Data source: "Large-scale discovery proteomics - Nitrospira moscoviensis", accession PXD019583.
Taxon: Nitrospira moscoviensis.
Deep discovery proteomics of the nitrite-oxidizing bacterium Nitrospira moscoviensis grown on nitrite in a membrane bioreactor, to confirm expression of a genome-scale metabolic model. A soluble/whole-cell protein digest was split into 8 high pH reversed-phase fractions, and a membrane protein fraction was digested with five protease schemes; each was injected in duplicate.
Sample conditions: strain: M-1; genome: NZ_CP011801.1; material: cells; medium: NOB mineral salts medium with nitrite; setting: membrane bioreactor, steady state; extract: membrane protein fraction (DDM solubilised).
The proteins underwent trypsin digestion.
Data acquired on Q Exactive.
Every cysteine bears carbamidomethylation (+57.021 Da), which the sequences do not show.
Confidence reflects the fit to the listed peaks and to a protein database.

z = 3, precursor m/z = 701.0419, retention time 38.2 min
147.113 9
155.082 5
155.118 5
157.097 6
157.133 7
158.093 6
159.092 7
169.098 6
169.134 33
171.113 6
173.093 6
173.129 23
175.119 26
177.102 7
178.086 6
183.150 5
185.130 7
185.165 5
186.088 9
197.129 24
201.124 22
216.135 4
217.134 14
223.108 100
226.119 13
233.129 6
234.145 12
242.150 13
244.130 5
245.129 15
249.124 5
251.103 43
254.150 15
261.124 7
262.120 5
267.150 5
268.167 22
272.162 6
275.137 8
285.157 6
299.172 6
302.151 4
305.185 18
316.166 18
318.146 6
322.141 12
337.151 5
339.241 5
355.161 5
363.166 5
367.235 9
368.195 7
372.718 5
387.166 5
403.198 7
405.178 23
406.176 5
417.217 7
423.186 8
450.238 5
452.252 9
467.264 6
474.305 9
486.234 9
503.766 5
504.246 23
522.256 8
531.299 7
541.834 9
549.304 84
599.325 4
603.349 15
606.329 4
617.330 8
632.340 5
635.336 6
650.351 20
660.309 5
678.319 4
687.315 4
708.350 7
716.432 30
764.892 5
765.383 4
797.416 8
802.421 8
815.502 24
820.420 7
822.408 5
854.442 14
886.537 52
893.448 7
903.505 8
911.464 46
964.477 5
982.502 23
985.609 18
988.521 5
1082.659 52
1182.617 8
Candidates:
1) SYATVLQGVSLAGGFTPFASK: 99%
Mods: none
Formula: C97H149N23O29
Precursor error: +7.0 ppm
Bond coverage: 17 of 20
Organism: Nitrospira moscoviensis
Measured neutral mass: 2100.104 Da
Stretches of unproven order: S1-Y2, Q7-G8, S10-L11
Fragment matches: 147.113 = y1, 155.082 = int. AT-H2O, 157.097 = int. GV, 157.133 = int. LA-CO, 158.093 = int. QG-CO, 173.093 = int. AT, 173.129 = int. TV-CO, 185.130 = int. LA, 186.088 = int. QG, 201.124 = int. TV, 216.135 = y2-H2O, 217.134 = int. PF-CO, 223.108 = a2, 226.119 = int. GVS-H2O, 234.145 = y2, 242.150 = int. LQ, 244.130 = int. GVS, 245.129 = int. PF, 249.124 = int. FT, 251.103 = b2, 254.150 = int. ATV-H2O, 262.120 = int. GGF, 272.162 = int. ATV, 285.157 = int. QGV, 299.172 = int. LQG, 305.185 = y3, 316.166 = int. PFA, 322.141 = b3, 363.166 = int. GGFT, 403.198 = int. GFTP, 405.178 = b4-H2O, 417.217 = int. TPFA, 423.186 = b4, 452.252 = y4, 504.246 = b5-H2O, 522.256 = b5, 531.299 = y5-H2O, 549.304 = y5, 617.330 = b6-H2O, 632.340 = y6-H2O, 635.336 = b6, 650.351 = y6, 797.416 = y7, 820.420 = b8, 854.442 = y8, 893.448 = y9-H2O, 911.464 = y9, 982.502 = y10, 1182.617 = y12